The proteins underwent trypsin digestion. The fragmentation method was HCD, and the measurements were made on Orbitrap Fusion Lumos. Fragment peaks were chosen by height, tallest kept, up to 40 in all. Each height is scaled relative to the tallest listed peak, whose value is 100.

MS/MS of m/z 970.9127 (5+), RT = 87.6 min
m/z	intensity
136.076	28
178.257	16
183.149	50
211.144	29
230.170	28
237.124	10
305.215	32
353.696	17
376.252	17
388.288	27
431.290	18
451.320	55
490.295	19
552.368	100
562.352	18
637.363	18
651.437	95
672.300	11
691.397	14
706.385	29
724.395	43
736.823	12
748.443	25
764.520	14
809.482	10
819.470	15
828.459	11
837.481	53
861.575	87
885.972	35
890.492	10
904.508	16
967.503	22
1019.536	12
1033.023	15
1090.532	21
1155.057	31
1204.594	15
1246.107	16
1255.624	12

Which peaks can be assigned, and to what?
451.320 [y(1)], 552.368 [y(2)], 651.437 [y(3)], 764.520 [y(4)], 861.575 [y(5)], 431.290 [y(5)^2], 376.252 [b(1)], 490.295 [b(2)], 637.363 [b(3)], 724.395 [b(4)], 837.481 [b(5)], 748.443 [b(8)^2], 828.459 [b(9)^2], 885.972 [b(10)^2], 967.503 [b(11)^2], 1033.023 [b(12)^2], 1090.532 [b(13)^2], 1155.057 [b(14)^2], 1204.594 [b(15)^2], 706.385 [b(4)-H2O], 819.470 [b(5)-H2O], 1246.107 [b(16)-H2O^2], 809.482 [a(5)], 183.149 [internal LP-CO], 211.144 [internal LP], 562.352 [internal EK(+304.21)], 691.397 [internal EK(+304.21)E], 136.076 [Y immonium], 305.215 [intact tag]

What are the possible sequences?
(+304.21)-ANFSLPEK(+304.21)C(+57.02)DYMDEVTYGELEK(+304.21)EEAQPIVTK(+304.21)
Reliability: near certain
Runners-up: nothing close

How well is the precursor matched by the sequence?
theoretical_mz=970.9110; error=+1.7 ppm.

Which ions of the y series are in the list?
y1, y2, y3, y4 and y5.

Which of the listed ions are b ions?
b1, b2, b3, b4, b5, b8, b9, b10, b11, b12, b13, b14 and b15.